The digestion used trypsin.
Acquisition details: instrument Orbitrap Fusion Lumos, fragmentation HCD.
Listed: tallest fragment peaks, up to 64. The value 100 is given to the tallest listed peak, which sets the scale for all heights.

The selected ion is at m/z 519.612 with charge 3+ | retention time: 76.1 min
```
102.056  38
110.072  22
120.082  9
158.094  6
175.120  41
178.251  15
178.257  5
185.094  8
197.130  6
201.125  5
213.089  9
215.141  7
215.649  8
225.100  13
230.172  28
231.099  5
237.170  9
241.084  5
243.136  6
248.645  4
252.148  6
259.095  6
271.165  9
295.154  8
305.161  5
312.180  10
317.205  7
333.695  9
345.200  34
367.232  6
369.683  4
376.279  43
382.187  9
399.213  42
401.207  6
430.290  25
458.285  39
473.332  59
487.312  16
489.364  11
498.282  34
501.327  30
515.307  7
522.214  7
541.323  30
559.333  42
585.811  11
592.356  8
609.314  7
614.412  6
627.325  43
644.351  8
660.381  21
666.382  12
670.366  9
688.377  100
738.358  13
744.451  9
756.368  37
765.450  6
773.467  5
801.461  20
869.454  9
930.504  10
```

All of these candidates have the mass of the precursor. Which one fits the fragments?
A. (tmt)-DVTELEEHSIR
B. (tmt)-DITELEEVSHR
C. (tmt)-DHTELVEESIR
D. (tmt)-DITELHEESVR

B = (tmt)-DITELEEVSHR.

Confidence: near certain
What each peak is: immonium E (102.056), immonium H (110.072), y1-NH3 (158.094), y1 (175.120), internal IT-H2O (197.130), internal TE-H2O (213.089), internal IT (215.141), internal SH (225.100), cleaved tag (230.172), internal TE (231.099), internal EE-H2O (241.084), internal EL (243.136), internal EE (259.095), y2-NH3 (295.154), y5-H2O^2 (305.161), y2 (312.180), a1 (317.205), b1 (345.200), y6-H2O^2 (369.683), y3-NH3 (382.187), y3 (399.213), a2 (430.290), b2 (458.285), y4 (498.282), b3-H2O (541.323), b3 (559.333), y5-H2O (609.314), y5 (627.325), a4 (660.381), b4-H2O (670.366), b4 (688.377), y6-H2O (738.358), y6 (756.368), a5 (773.467), b5 (801.461), y7 (869.454), b6 (930.504)